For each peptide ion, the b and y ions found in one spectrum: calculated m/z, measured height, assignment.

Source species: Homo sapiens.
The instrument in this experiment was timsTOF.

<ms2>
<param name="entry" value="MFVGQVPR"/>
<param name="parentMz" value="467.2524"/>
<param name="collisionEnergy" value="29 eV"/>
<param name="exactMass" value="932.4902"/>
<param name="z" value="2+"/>
<peak_list>
<pt mz="272.172" intensity="10" ion="y(2)"/>
<pt mz="279.116" intensity="14" ion="b(2)"/>
<pt mz="371.240" intensity="23" ion="y(3)"/>
<pt mz="378.185" intensity="14" ion="b(3)"/>
<pt mz="499.299" intensity="23" ion="y(4)"/>
<pt mz="556.320" intensity="43" ion="y(5)"/>
<pt mz="655.389" intensity="100" ion="y(6)"/>
<pt mz="802.457" intensity="43" ion="y(7)"/>
</peak_list>
</ms2>

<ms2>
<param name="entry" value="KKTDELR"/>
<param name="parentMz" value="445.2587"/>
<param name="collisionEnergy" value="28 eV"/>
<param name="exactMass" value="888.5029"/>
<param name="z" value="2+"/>
<peak_list>
<pt mz="288.203" intensity="24" ion="y(2)"/>
<pt mz="417.246" intensity="71" ion="y(3)"/>
<pt mz="532.273" intensity="100" ion="y(4)"/>
<pt mz="633.320" intensity="57" ion="y(5)"/>
<pt mz="715.398" intensity="36" ion="b(6)"/>
<pt mz="761.415" intensity="65" ion="y(6)"/>
</peak_list>
</ms2>

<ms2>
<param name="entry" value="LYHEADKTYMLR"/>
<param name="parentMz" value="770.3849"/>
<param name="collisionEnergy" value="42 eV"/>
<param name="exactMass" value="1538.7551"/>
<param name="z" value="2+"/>
<peak_list>
<pt mz="288.203" intensity="43" ion="y(2)"/>
<pt mz="414.214" intensity="56" ion="b(3)"/>
<pt mz="419.243" intensity="7" ion="y(3)"/>
<pt mz="543.256" intensity="100" ion="b(4)"/>
<pt mz="582.307" intensity="78" ion="y(4)"/>
<pt mz="614.293" intensity="63" ion="b(5)"/>
<pt mz="683.354" intensity="53" ion="y(5)"/>
<pt mz="729.320" intensity="56" ion="b(6)"/>
<pt mz="811.449" intensity="83" ion="y(6)"/>
<pt mz="926.476" intensity="44" ion="y(7)"/>
<pt mz="997.514" intensity="57" ion="y(8)"/>
<pt mz="1126.556" intensity="57" ion="y(9)"/>
<pt mz="1263.615" intensity="34" ion="y(10)"/>
<pt mz="1365.651" intensity="9" ion="b(11)"/>
</peak_list>
</ms2>

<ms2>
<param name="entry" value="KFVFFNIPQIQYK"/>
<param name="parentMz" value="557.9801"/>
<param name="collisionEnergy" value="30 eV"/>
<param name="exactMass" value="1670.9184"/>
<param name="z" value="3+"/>
<peak_list>
<pt mz="310.176" intensity="45" ion="y(2)"/>
<pt mz="375.239" intensity="22" ion="b(3)"/>
<pt mz="388.719" intensity="44" ion="y(6)^2"/>
<pt mz="438.235" intensity="26" ion="y(3)"/>
<pt mz="445.261" intensity="23" ion="y(7)^2"/>
<pt mz="502.282" intensity="44" ion="y(8)^2"/>
<pt mz="522.307" intensity="40" ion="b(4)"/>
<pt mz="551.319" intensity="52" ion="y(4)"/>
<pt mz="669.376" intensity="36" ion="b(5)"/>
<pt mz="679.377" intensity="41" ion="y(5)"/>
<pt mz="776.430" intensity="100" ion="y(6)"/>
<pt mz="783.419" intensity="56" ion="b(6)"/>
<pt mz="896.503" intensity="38" ion="b(7)"/>
<pt mz="1003.557" intensity="22" ion="y(8)"/>
</peak_list>
</ms2>